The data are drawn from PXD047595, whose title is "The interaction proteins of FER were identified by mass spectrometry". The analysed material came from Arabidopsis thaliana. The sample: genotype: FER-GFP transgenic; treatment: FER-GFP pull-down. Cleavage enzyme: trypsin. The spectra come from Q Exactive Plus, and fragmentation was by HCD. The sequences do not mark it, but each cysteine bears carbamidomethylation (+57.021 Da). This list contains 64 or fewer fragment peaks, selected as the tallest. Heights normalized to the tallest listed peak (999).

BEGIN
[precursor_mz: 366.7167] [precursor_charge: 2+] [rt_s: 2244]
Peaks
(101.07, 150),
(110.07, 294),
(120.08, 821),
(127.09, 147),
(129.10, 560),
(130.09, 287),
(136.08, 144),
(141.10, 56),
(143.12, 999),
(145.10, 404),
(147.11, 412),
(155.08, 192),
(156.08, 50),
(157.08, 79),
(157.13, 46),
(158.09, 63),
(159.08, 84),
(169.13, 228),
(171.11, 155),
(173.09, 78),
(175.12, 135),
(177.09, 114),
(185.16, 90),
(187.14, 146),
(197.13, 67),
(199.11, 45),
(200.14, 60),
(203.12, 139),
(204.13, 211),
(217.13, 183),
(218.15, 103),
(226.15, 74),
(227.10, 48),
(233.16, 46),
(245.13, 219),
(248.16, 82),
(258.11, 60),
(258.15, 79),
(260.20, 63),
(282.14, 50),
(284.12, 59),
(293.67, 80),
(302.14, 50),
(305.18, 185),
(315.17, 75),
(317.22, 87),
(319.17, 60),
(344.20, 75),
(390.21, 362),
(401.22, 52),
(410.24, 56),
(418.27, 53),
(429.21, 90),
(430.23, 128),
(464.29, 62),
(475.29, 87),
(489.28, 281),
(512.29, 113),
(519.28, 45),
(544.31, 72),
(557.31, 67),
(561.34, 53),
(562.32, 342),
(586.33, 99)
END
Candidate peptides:
* GLSGLGTK | 99%
PTMs: none; Chemical formula: C31H57N9O11; Theoretical neutral mass: 731.4178 Da; Matched intensity: 35%; Peptide ends: one end was not made by the enzyme
Assignments:
ion	m/z
a_2	143.12
y_1-18	129.10
y_1	147.11
y_6	562.32
y_1-17	130.09
y_3	305.18
b_2	171.11
y_5	475.29
y_2	248.16
b_3	258.15
b_4	315.17
y_6-18	544.31
b_5-18	410.24
y_4	418.27